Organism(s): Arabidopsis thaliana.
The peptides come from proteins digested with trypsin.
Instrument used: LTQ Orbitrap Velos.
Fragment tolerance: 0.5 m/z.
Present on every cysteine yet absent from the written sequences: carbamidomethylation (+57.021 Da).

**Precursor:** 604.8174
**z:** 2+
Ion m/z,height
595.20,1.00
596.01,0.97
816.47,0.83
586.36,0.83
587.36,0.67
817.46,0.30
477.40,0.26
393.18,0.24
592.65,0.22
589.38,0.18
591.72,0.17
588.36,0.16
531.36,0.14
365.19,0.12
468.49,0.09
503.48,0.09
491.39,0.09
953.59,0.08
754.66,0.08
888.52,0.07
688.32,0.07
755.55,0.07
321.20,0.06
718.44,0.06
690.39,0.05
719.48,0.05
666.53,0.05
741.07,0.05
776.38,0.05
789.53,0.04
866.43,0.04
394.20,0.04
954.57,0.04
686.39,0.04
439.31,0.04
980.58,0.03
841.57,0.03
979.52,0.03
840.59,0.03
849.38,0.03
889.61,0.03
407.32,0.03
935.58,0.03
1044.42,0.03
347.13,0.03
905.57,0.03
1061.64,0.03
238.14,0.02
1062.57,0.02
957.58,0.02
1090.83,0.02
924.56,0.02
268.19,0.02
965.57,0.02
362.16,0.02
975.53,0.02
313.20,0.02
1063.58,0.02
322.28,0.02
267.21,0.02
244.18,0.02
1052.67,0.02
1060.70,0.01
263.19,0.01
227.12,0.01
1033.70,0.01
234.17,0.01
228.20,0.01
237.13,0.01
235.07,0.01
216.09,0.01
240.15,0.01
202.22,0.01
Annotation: y2 at 234.17 | y3 at 321.20 | y5 at 491.39 | y8 at 816.47 | y9 at 953.59 | y9^2 at 477.40 | b3 at 393.18 | b6 at 718.44 | b8 at 888.52 | b9 at 975.53 | b10 at 1062.57 | y6-H2O at 586.36 | y9-H2O at 935.58 | y9-H2O^2 at 468.49 | b2-H2O at 238.14 | b9-H2O at 957.58 | a3 at 365.19 | a6 at 690.39 | b3 isotope at 394.20 | y8 isotope at 817.46 | b8 isotope at 889.61 | y9 isotope at 954.57 | b10 isotope at 1063.58
Top hit: [+27.9949]-QVHPDIGISSK (strong)
Modifications: formylation on the N-terminus
Explained intensity: 41%
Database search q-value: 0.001